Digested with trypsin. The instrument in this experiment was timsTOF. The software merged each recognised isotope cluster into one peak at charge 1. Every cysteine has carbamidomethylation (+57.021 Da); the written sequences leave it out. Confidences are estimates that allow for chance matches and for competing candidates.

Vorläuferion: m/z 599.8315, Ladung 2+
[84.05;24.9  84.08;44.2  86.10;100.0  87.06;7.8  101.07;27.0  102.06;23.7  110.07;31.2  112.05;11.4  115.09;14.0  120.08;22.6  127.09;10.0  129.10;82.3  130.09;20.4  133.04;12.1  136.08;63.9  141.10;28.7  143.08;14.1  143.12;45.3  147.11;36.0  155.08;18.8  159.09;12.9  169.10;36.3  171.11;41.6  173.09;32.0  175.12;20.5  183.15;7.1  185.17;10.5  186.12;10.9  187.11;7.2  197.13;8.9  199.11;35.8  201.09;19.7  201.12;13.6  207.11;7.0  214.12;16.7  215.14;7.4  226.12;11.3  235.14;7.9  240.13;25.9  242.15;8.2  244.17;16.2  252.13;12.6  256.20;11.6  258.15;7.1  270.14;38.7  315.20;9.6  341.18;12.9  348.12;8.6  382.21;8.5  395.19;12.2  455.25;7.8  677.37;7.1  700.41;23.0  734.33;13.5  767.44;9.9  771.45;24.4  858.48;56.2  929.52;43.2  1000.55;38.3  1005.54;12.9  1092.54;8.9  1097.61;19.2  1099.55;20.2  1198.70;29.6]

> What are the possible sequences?
TPAASAVNLAGAR
Match confidence: firm, 99%

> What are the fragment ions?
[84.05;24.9 [?]  84.08;44.2 [?]  86.10;100.0 [imm. L/I]  87.06;7.8 [imm. N]  101.07;27.0 [?]  102.06;23.7 [?]  110.07;31.2 [?]  112.05;11.4 [?]  115.09;14.0 [?]  120.08;22.6 [?]  127.09;10.0 [?]  129.10;82.3 [?]  130.09;20.4 [?]  133.04;12.1 [?]  136.08;63.9 [?]  141.10;28.7 [?]  143.08;14.1 [?]  143.12;45.3 [?]  147.11;36.0 [?]  155.08;18.8 [?]  159.09;12.9 [?]  169.10;36.3 [?]  171.11;41.6 [a2]  173.09;32.0 [?]  175.12;20.5 [y1]  183.15;7.1 [?]  185.17;10.5 [?]  186.12;10.9 [?]  187.11;7.2 [?]  197.13;8.9 [?]  199.11;35.8 [b2]  201.09;19.7 [?]  201.12;13.6 [?]  207.11;7.0 [?]  214.12;16.7 [?]  215.14;7.4 [?]  226.12;11.3 [?]  235.14;7.9 [?]  240.13;25.9 [internal PAA]  242.15;8.2 [a3]  244.17;16.2 [?]  252.13;12.6 [b3-H2O]  256.20;11.6 [?]  258.15;7.1 [internal SAV]  270.14;38.7 [b3]  315.20;9.6 [?]  341.18;12.9 [b4]  348.12;8.6 [?]  382.21;8.5 [?]  395.19;12.2 [?]  455.25;7.8 [?]  677.37;7.1 [?]  700.41;23.0 [y7]  734.33;13.5 [?]  767.44;9.9 [?]  771.45;24.4 [y8]  858.48;56.2 [y9]  929.52;43.2 [y10]  1000.55;38.3 [y11]  1005.54;12.9 [?]  1092.54;8.9 [?]  1097.61;19.2 [y12]  1099.55;20.2 [?]  1198.70;29.6 [?]]